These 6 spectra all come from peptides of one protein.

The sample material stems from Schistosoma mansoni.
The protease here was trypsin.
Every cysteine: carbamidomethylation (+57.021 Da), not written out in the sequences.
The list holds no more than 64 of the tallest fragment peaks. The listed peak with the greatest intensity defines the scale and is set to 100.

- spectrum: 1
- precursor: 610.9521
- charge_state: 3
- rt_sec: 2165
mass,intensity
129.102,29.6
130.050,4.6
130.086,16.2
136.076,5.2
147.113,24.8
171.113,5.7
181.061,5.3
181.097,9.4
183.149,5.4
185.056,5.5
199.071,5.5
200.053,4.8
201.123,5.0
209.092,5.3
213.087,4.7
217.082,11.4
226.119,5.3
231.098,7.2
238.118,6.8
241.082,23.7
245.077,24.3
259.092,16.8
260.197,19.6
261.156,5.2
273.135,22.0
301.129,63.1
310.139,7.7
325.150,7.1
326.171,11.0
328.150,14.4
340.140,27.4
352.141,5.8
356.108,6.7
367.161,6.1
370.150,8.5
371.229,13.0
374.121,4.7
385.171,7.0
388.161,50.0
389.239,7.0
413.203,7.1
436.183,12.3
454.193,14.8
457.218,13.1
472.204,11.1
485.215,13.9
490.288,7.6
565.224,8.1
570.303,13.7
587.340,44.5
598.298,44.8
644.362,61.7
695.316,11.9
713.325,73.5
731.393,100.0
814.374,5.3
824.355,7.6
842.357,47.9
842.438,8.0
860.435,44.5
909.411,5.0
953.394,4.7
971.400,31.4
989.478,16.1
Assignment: HYSPIDEEESGPTEIK
Reliability: almost certain
Matched peaks: 731.393 = y7; 713.325 = b6; 301.129 = b2; 644.362 = y6; 388.161 = b3; 598.298 = b5; 587.340 = y5; 860.435 = y8; 129.102 = y1-H2O; 147.113 = y1; 245.077 = int(DE); 241.082 = int(EE-H2O); 273.135 = a2; 260.197 = y2; 259.092 = int(EE); 130.086 = y1-NH3; 989.478 = y9; 328.150 = int(PTE); 485.215 = b4; 570.303 = a5; 457.218 = a4; 371.229 = y3-H2O; 695.316 = b6-H2O; 217.082 = int(ES); 326.171 = int(PID); 370.150 = b3-H2O; 310.139 = int(PTE-H2O); 824.355 = b7-H2O; 490.288 = y4; 231.098 = int(TE); 413.203 = int(SPID); 389.239 = y3; 385.171 = int(GPTE); 356.108 = int(DEE-H2O); 199.071 = int(ES-H2O); 136.076 = imm. Y; 953.394 = b8-H2O; 374.121 = int(DEE); 213.087 = int(TE-H2O)

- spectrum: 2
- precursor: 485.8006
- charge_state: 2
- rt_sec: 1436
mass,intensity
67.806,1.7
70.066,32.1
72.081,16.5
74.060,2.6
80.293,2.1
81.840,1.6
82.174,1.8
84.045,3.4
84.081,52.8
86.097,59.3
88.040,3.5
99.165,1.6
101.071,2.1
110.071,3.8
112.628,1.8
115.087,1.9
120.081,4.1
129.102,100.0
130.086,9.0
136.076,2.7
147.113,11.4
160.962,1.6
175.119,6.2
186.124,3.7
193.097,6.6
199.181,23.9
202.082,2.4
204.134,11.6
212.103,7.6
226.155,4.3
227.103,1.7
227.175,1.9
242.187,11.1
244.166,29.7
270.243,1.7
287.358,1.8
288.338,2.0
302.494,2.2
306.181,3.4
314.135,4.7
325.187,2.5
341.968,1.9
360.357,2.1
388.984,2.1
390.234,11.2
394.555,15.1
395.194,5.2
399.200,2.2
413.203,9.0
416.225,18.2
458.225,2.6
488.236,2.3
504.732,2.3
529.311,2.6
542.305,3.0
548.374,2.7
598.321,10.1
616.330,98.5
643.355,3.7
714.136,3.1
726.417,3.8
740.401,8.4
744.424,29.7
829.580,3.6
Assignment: LLKPESVGK
Reliability: almost certain
Matched peaks: 129.102 = y1-H2O; 616.330 = y6; 86.097 = imm. L/I; 84.081 = imm. K-NH3; 70.066 = imm. P; 744.424 = y7; 199.181 = a2; 72.081 = imm. V; 204.134 = y2; 147.113 = y1; 390.234 = y4; 242.187 = int(LK); 598.321 = y6-H2O; 413.203 = int(PESV); 130.086 = y1-NH3; 314.135 = int(PES); 226.155 = int(KP); 726.417 = y7-H2O; 186.124 = y2-H2O; 84.045 = imm. E-H2O; 227.175 = b2; 227.103 = int(PE)

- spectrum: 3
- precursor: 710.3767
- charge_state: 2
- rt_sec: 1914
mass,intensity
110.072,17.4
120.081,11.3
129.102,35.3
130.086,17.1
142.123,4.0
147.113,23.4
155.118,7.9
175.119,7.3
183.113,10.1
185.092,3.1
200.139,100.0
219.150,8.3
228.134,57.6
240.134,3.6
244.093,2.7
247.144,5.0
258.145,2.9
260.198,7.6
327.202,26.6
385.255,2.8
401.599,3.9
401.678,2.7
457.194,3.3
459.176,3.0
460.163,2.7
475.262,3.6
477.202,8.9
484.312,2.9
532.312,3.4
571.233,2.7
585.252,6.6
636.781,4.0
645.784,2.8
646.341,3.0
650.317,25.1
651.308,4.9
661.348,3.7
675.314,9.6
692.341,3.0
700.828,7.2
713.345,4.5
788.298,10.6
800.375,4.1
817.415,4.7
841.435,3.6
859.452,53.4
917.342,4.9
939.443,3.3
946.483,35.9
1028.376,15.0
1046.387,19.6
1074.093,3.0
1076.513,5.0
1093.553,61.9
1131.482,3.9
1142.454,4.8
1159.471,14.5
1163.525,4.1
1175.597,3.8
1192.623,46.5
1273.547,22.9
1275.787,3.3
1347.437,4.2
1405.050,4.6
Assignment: NIVFSPTEEQKK
Reliability: almost certain
Matched peaks: 200.139 = a2; 1093.553 = y9; 228.134 = b2; 859.452 = y7; 1192.623 = y10; 946.483 = y8; 129.102 = y1-H2O; 327.202 = b3; 147.113 = y1; 130.086 = y1-NH3; 120.081 = imm. F; 219.150 = int(VF-CO); 585.252 = int(PTEEQ); 247.144 = int(VF); 713.345 = int(PTEEQK); 1175.597 = y10-NH3; 661.348 = y5; 841.435 = y7-H2O; 532.312 = y4; 457.194 = int(PTEE); 185.092 = int(SP); 385.255 = y3-H2O

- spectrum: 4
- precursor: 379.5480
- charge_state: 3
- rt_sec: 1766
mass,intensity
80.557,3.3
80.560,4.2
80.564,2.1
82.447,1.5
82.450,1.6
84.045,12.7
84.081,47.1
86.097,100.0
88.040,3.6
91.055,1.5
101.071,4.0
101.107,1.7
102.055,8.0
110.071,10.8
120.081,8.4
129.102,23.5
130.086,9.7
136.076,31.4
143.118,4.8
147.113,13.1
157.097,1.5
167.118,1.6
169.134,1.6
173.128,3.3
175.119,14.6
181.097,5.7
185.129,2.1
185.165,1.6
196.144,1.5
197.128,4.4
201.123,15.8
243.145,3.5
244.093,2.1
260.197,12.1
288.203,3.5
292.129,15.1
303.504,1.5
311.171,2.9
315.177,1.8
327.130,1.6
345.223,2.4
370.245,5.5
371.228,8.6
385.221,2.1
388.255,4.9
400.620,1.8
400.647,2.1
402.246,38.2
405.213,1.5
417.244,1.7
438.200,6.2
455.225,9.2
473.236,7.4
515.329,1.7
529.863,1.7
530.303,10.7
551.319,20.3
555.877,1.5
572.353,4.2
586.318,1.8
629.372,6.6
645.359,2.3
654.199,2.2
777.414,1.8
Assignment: KNETLYQLK
Reliability: almost certain
Matched peaks: 86.097 = imm. L/I; 84.081 = imm. K-NH3; 136.076 = imm. Y; 129.102 = y1-H2O; 551.319 = y4; 292.129 = int(YQ); 147.113 = y1; 84.045 = imm. E-H2O; 260.197 = y2; 130.086 = y1-NH3; 455.225 = b4-H2O; 371.228 = y3-NH3; 102.055 = imm. E; 473.236 = b4; 370.245 = y3-H2O; 388.255 = y3; 101.071 = imm. Q; 243.145 = b2; 244.093 = int(NE); 586.318 = b5; 101.107 = a1; 405.213 = int(LYQ)

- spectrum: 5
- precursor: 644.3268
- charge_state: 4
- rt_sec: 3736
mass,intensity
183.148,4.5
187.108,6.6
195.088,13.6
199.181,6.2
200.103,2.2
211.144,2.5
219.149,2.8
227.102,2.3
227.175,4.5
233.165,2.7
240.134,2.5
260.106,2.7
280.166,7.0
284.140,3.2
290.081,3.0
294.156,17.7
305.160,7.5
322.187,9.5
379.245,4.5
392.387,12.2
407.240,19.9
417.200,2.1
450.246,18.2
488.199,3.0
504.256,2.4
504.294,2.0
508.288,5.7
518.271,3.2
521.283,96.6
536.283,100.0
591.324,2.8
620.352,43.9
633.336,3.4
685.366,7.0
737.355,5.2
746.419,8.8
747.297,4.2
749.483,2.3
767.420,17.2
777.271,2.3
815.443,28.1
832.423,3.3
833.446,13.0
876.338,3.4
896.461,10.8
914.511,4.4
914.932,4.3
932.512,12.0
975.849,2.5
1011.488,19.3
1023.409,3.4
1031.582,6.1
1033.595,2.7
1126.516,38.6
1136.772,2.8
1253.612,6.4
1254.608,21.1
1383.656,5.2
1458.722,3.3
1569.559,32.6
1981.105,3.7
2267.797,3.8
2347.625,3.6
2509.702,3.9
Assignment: HGVIEPLSVVCEKDDEFVAQFR
Reliability: highly likely
Matched peaks: 536.283 = b5; 521.283 = y4; 620.352 = y5; 1126.516 = y9; 815.443 = b8-H2O; 1254.608 = y10; 407.240 = b4; 1011.488 = y8; 450.246 = y3; 294.156 = b3; 767.420 = y6; 195.088 = b2; 833.446 = b8; 932.512 = b9; 896.461 = y7; 322.187 = y2; 746.419 = b7; 305.160 = y2-NH3; 187.108 = int(SV); 1031.582 = b10; 508.288 = a5; 1383.656 = y11; 183.148 = int(PL-CO); 379.245 = a4; 914.511 = b9-H2O; 914.932 = y15²⁺; 633.336 = b6; 518.271 = b5-H2O; 488.199 = int(EKDD); 290.081 = int(CE); 260.106 = int(VC); 211.144 = int(PL); 504.256 = y4-NH3; 227.102 = int(EP); 200.103 = int(AQ)

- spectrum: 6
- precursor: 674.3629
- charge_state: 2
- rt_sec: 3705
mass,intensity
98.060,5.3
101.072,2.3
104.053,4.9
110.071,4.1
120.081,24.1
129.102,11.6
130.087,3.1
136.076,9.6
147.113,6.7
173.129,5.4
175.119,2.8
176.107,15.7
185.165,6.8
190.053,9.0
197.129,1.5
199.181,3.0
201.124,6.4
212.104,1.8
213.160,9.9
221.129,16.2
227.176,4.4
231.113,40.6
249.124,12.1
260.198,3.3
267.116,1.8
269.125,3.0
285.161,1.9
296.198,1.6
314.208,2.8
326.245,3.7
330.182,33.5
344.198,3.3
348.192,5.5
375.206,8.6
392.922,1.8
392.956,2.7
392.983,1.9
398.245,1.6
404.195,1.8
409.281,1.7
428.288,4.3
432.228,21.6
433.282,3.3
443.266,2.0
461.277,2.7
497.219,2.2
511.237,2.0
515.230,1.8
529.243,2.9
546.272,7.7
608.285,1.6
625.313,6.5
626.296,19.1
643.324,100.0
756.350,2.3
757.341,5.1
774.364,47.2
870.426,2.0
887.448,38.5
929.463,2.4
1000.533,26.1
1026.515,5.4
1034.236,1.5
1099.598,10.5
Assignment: FTVLLMPNGPMK
Reliability: almost certain
Matched peaks: 643.324 = y6; 774.364 = y7; 231.113 = b2-H2O; 887.448 = y8; 330.182 = b3-H2O; 1000.533 = y9; 120.081 = imm. F; 432.228 = y4; 626.296 = y6-NH3; 221.129 = a2; 249.124 = b2; 129.102 = y1-H2O; 1099.598 = y10; 213.160 = int(VL); 375.206 = y3; 546.272 = y5; 185.165 = int(VL-CO); 147.113 = y1; 201.124 = int(TV); 348.192 = b3; 173.129 = int(TV-CO); 757.341 = y7-NH3; 104.053 = imm. M; 227.176 = int(LL); 326.245 = int(VLL); 433.282 = a4; 130.087 = y1-NH3; 269.125 = int(PNG); 199.181 = int(LL-CO); 529.243 = y5-NH3; 314.208 = int(TVL); 461.277 = b4; 497.219 = int(PNGPM); 443.266 = b4-H2O; 870.426 = y8-NH3; 212.104 = int(PN); 296.198 = int(TVL-H2O)

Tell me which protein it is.
Proliferation-associated protein 2G4, 38kDa (M24 family) (A0A3Q0KPU0).

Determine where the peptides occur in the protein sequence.
HYSPIDEEESGPTEIK (88-103), NIVFSPTEEQKK (202-213), KNETLYQLK (251-259), HGVIEPLSVVCEKDDEFVAQFR (300-321), FTVLLMPNGPMK (322-333), LLKPESVGK (372-380).

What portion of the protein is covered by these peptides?
Together they cover 80 out of 383 residues (21%).